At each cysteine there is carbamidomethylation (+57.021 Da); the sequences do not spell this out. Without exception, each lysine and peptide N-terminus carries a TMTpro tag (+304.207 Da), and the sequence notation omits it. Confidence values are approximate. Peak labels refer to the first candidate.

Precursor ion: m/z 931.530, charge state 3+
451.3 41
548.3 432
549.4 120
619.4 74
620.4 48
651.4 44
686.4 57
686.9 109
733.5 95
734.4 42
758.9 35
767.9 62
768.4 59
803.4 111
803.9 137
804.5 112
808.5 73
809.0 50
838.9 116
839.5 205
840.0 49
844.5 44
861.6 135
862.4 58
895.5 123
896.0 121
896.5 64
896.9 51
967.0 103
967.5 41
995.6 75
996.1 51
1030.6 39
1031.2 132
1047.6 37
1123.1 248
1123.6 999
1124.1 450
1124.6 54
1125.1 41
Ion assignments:
- y1, 451.3
- y2, 548.3
- y3, 619.4
- y4, 733.5
- y5, 804.5
- y6, 861.6
- b11^2, 767.9
- b13^2, 838.9
- b16^2, 967.0
- b18^2, 1030.6
- b20^2, 1123.6
- y6-NH3, 844.5
- b11-H2O^2, 758.9
- y14^2 or b12^2, 803.4
- y16^2 or b14^2, 895.5
- y2 M+1, 549.4
- y4 M+1, 734.4
- y6 M+1, 862.4
Interpretation: QALEQEALLAYAAIAAGANAPK
Match confidence: strong
Mods: only the fixed ones
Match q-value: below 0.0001

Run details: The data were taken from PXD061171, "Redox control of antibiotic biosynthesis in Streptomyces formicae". The origin of the sample is Streptomyces formicae. Conditions of this sample: material: whole-cell biomass; medium: SFM agar; time: 5 days growth. Peptides were generated by digestion with trypsin. Spectra were acquired by CID fragmentation; the instrument was Orbitrap Eclipse. Fragment m/z values are accurate only to about 0.5.